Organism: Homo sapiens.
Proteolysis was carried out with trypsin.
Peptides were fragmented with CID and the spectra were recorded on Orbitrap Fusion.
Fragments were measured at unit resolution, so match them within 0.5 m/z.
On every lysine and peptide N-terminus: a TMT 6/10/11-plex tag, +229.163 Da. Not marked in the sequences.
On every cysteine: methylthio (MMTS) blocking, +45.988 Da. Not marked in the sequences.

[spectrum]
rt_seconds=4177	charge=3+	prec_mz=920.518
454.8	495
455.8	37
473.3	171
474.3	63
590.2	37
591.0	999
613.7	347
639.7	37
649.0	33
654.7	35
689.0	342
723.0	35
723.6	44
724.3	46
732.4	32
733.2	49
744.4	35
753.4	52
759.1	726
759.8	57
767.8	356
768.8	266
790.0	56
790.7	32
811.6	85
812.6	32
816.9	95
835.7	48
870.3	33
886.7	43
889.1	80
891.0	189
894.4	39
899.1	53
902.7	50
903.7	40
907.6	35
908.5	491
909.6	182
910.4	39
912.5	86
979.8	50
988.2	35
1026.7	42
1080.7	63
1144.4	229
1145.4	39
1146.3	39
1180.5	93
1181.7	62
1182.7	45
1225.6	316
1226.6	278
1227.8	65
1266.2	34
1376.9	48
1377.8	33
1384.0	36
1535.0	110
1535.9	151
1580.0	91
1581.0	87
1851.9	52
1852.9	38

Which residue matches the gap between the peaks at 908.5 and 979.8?
The interval measures 71.3 and matches alanine (A), residue mass 71.0.

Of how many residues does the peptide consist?
A total of 19 residues.

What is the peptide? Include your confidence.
{"KTYITDPVSAPCAPPLQPK": "99%"}

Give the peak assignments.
{"y6 2+": 454.8, "y2": 473.3, "y2 iso1": 474.3, "b6 2+": 591.0, "y9 2+": 613.7, "y10 2+": 649.0, "b8 2+": 689.0, "b9-H2O 2+": 723.6, "b9 2+": 732.4, "b10-H2O 2+": 759.1, "b10 2+": 767.8, "y13 2+": 790.7, "y5": 811.6, "y5 iso1": 812.6, "b11 2+": 816.9, "b12 2+": 891.0, "y6": 908.5, "y6 iso1": 909.6, "y7": 979.8, "b17 2+": 1144.4, "b6": 1180.5, "y9": 1225.6, "y9 iso1": 1226.6, "b8": 1376.9, "b8 iso1": 1377.8, "b10": 1535.0, "y13": 1580.0, "y13 iso1": 1581.0, "b13": 1851.9, "b13 iso1": 1852.9}

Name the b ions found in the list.
b6, b8, b9, b10, b11, b12, b13 and b17.

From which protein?
Lipoma-preferred partner (LPP, Q93052), residues 353 to 371.